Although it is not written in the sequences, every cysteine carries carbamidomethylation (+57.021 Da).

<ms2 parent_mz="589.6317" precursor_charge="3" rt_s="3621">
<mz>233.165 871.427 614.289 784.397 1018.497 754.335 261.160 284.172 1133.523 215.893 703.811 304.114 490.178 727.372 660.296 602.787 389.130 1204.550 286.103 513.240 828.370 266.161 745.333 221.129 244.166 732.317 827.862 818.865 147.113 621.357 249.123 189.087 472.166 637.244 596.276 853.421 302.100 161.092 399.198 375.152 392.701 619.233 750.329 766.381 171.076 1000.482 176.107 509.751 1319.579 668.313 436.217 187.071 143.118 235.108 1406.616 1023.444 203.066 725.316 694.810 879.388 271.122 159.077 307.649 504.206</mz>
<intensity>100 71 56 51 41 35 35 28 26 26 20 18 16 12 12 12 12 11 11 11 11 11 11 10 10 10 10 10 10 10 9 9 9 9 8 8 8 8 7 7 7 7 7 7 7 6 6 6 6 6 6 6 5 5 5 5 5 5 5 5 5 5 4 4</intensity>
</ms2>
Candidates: {"MRPPEGYDTVTLYPK": "90%"}
Molecular formula: C80H123N19O24S; Calculated mass: 1765.8709 Da; Share of listed intensity explained: 4%; Bonds covered: 4 of 14; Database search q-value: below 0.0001; Source protein: PDZ and LIM domain protein 3 (PDLIM3, Q3SYZ8); Residues: 301-315; Organism: Bos taurus; Neutral mass: 1765.873 Da; Stretches of unproven order: M1-G6, Y7-V10, T11-Y13
Ions assigned:
mz,ion
147.113,y_1+ +K
244.166,y_2+ +P
621.357,y_5+ +TLY
668.313,b_6+
271.122,b_2-NH3+
Probable second peptide in the scan: IFTSDADFSGITNDHK [z=3] - b_2+ 261.160, y_2+ 284.172, y_3+ 399.198, y_4+ 513.240, y_5+ 614.289, y_6+ 727.372, b_7+ 750.329, y_7+ 784.397, y_8+ 871.427, y_9+ 1018.497, y_10+ 1133.523, y_12+ 1319.579, y_13+ 1406.616

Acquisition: The sample was sourced from Bos taurus. Sample details: material: testes parenchyma. Proteins were digested with trypsin. Acquisition details: instrument Q Exactive, fragmentation HCD.